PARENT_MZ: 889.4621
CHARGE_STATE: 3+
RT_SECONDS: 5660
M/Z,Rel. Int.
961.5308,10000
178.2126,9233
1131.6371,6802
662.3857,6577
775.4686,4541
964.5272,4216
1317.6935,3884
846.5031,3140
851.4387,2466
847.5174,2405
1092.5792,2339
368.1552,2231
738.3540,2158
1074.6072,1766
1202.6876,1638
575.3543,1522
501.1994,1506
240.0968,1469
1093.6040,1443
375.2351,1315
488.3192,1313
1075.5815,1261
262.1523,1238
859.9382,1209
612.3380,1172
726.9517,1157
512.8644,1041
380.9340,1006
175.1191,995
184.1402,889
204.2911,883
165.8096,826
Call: (-17.03)-QQQQK(+114.04)IIQEQDAGLDALSSIISR (99%)
Mods: cyclisation to pyroglutamate on the N-terminus and a diglycine remnant of ubiquitin on K5; Mass error: -1.0 ppm; Bond coverage: 19 of 22; Species: Homo sapiens; Residues whose order the peaks leave open: Q1-Q2, Q4-K5, E9-Q10
Peaks accounted for: y9 961.5308; y11 1131.6371; y6 662.3857; y7 775.4686; b7 964.5272; y13 1317.6935; y8 846.5031; b6 851.4387; b8 1092.5792; b3 368.1552; b5 738.3540; y10 1074.6072; y12 1202.6876; y5 575.3543; b2 240.0968; y3 375.2351; y4 488.3192; y2 262.1523; y1 175.1191

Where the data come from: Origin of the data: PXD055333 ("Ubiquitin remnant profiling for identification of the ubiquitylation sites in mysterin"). The biological source of the sample is Homo sapiens. Recorded for this sample: strain: HEK293T; material: cells; genotype: mysterin RING finger mutant (H4014N) overexpression; extract: K-ε-GG ubiquitin remnant peptide enrichment. Protein digestion was performed with trypsin. Spectra from Orbitrap Fusion Lumos, fragmentation method HCD.